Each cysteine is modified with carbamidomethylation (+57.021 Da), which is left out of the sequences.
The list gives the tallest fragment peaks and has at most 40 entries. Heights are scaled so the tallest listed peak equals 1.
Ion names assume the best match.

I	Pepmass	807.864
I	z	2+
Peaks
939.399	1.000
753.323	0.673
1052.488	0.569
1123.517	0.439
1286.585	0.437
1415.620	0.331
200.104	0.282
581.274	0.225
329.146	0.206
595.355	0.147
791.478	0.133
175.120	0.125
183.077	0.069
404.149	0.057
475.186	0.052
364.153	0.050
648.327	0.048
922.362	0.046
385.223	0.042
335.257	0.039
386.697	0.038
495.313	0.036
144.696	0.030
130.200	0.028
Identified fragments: y1 +R (175.120) | y5 (581.274) | y7 +GD (753.323) | y8 +W (939.399) | y9 +L (1052.488) | y10 +A (1123.517) | y11 +Y (1286.585) | y12 +E (1415.620) | b2 +AQ (200.104) | b3 +E (329.146) | y8-17 (922.362) | b2-17 (183.077) | b4-17 (475.186) | int. EYA (364.153)
Best match: AQEYALWGDSSTMR (confidence 99%)
Chemical formula: C69H103N19O24S | Monoisotopic mass: 1613.7144 Da | Matched intensity: 88% | Residues whose order the peaks leave open: A1-Q2, G8-D9, S10-M13

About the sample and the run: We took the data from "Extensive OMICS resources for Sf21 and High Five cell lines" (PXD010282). The study's record names Spodoptera frugiperda and Trichoplusia ni. Conditions of this sample: strain: High Five; material: cells; extract: tryptic peptides, high pH reversed-phase prefractionated; method: MaxQuant Andromeda peak list, HCD FTMS. The sample was digested using trypsin. The software merged each recognised isotope cluster into one peak at charge 1.